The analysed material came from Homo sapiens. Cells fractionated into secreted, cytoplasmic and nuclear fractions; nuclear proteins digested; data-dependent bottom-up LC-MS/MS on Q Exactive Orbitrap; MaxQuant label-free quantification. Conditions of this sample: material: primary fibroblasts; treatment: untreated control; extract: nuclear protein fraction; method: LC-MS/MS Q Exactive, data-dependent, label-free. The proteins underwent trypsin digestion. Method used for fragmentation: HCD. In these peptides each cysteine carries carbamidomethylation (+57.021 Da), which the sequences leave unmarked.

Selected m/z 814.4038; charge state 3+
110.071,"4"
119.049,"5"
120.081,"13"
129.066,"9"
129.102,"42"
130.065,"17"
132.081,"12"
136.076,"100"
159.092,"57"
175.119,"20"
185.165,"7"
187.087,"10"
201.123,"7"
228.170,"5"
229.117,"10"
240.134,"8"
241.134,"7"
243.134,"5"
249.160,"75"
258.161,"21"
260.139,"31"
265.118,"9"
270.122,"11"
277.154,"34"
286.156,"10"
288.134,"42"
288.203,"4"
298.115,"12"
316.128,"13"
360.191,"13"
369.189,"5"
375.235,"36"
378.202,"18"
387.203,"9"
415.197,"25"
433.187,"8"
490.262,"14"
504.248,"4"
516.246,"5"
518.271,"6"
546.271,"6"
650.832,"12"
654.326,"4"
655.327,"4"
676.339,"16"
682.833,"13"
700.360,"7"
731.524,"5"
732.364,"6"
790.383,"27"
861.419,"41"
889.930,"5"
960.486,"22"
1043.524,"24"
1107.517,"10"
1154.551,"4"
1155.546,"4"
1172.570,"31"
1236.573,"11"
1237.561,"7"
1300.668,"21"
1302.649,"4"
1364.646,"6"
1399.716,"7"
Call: LYTWVEWVKEM[Oxidation]VANWDSLR (0.99)
Matched intensity: 81%
Backbone bonds with an ion: 15 of 18
Protein's organism: Homo sapiens
Measured neutral mass: 2440.190 Da
Order not shown by the fragments: L1-Y2, W4-V5, E6-W7
Ion assignments: 175.12: y1 +R, 288.20: y2 +L, 375.24: y3 +S, 490.26: y4 +D, 676.34: y5 +W, 790.38: y6 +N, 861.42: y7 +A, 960.49: y8 +V, 1107.52: y9 +M[Oxidation], 1236.57: y10 +E, 1364.65: y11 +K, 682.83: y11++, 732.36: y12++ +V, 889.93: y14++ +EW, 277.15: b2 +LY, 378.20: b3 +T, 1043.52: y9-CH4SO, 1172.57: y10-CH4SO, 1300.67: y11-CH4SO, 650.83: y11-CH4SO++, 1155.55: y18-H2O++, 360.19: b3-H2O, 546.27: b4-H2O, 249.16: a2, 201.12: int. SL, 228.17: int. VK, 229.12: int. VE, 258.16: int. WV-CO, 260.14: int. TW-CO, 265.12: int. YT, 270.12: int. TW-H2O, 286.16: int. WV, 288.13: int. TW, 298.12: int. EW-H2O, 316.13: int. EW, 369.19: int. TWV-H2O, 387.20: int. TWV, 415.20: int. WVE, 504.25: int. VKEM[Oxidation], 516.25: int. TWVE, 136.08: imm Y, 159.09: imm W